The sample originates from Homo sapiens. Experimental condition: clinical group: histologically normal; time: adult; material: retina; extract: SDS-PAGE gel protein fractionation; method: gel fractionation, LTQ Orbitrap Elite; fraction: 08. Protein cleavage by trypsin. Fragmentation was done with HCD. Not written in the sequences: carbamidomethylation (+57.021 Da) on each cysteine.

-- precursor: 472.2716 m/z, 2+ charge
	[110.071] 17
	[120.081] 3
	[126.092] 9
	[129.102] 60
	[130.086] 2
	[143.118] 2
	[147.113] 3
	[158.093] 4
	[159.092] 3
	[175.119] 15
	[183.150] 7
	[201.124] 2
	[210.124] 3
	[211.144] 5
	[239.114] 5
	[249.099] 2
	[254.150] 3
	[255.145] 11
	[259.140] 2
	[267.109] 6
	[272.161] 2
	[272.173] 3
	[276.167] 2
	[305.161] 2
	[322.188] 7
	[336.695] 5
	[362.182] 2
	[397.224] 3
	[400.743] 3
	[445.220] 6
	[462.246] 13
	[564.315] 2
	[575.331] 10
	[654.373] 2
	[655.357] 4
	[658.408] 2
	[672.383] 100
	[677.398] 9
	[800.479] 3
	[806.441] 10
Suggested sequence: (ac)-TKPIWTR - near certain
Formula: C44H70N12O11
Order taken from the database: none
Interpreted peaks:
	[110.071] 17 [?]
	[120.081] 3 [?]
	[126.092] 9 [?]
	[129.102] 60 [?]
	[130.086] 2 [?]
	[143.118] 2 [?]
	[147.113] 3 [?]
	[158.093] 4 [y1-NH3]
	[159.092] 3 [imm. W]
	[175.119] 15 [y1]
	[183.150] 7 [int PI-CO]
	[201.124] 2 [?]
	[210.124] 3 [?]
	[211.144] 5 [int PI]
	[239.114] 5 [?]
	[249.099] 2 [?]
	[254.150] 3 [b2-H2O]
	[255.145] 11 [?]
	[259.140] 2 [y2-NH3]
	[267.109] 6 [?]
	[272.161] 2 [b2]
	[272.173] 3 [?]
	[276.167] 2 [y2]
	[305.161] 2 [?]
	[322.188] 7 [?]
	[336.695] 5 [y5++]
	[362.182] 2 [?]
	[397.224] 3 [int PIW]
	[400.743] 3 [y6++]
	[445.220] 6 [y3-NH3]
	[462.246] 13 [y3]
	[564.315] 2 [?]
	[575.331] 10 [y4]
	[654.373] 2 [y5-H2O]
	[655.357] 4 [y5-NH3]
	[658.408] 2 [?]
	[672.383] 100 [y5]
	[677.398] 9 [?]
	[800.479] 3 [y6]
	[806.441] 10 [?]